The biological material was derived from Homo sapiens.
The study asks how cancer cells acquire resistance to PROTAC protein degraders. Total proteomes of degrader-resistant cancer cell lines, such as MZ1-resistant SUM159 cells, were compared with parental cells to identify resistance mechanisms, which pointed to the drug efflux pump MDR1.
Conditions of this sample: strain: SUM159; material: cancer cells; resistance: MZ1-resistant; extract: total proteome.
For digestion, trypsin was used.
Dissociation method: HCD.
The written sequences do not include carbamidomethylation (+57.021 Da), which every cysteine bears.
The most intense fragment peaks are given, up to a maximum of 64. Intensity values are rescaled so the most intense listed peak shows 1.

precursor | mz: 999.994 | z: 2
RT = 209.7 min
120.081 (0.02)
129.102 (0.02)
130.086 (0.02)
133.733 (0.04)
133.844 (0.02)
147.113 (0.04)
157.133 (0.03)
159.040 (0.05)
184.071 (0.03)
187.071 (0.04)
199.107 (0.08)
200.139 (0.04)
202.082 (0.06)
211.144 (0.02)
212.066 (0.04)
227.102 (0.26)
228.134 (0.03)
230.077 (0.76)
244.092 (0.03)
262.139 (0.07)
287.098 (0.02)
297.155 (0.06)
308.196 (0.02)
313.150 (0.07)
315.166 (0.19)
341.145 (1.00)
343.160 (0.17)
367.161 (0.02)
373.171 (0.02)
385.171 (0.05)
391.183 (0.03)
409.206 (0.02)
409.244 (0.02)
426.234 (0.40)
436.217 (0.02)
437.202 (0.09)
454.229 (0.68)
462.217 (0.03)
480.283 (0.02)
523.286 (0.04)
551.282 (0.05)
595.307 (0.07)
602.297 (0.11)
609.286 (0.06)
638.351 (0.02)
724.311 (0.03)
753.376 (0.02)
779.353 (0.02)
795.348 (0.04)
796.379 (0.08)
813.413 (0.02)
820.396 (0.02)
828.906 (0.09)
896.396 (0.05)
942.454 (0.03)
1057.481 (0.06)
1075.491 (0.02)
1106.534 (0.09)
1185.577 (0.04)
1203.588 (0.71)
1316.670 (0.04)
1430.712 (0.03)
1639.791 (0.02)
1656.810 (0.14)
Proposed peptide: [Carbamyl]-DAIPENLPPLTADFAEDK
Reliability: 0.85
Modifications: carbamylation on the N-terminus
Chemical formula: C88H135N21O32
Matched intensity: 84%
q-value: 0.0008
Protein: Albumin (ALB, P02769)
Protein's organism: Bos taurus
Residues the ladder does not order: P4-E5, P9-L10
Fragment annotation:
147.113 → y_1
262.139 → y_2
391.183 → y_3
462.217 → y_4
609.286 → y_5
724.311 → y_6
795.348 → y_7
896.396 → y_8
1106.534 → y_10
1203.588 → y_11
602.297 → y_11++
1316.670 → y_12
1430.712 → y_13
1656.810 → y_15
828.906 → y_15++
159.040 → b_1
230.077 → b_2
343.160 → b_3
796.379 → b_7
129.102 → y_1-H2O
130.086 → y_1-NH3
373.171 → y_3-H2O
1185.577 → y_11-H2O
1639.791 → y_15-NH3
820.396 → y_15-NH3++
212.066 → b_2-H2O
779.353 → b_7-NH3
202.082 → a_2
315.166 → a_3
187.071 → internal AD
199.107 → internal PE-CO
200.139 → internal NL-CO
211.144 → internal IP
227.102 → internal PE
228.134 → internal NL
244.092 → internal EN
308.196 → internal LPP
341.145 → internal PEN
409.244 → internal PPLT
454.229 → internal IPEN
480.283 → internal PPLTA
551.282 → internal PENLP
595.307 → internal PPLTAD
120.081 → imm F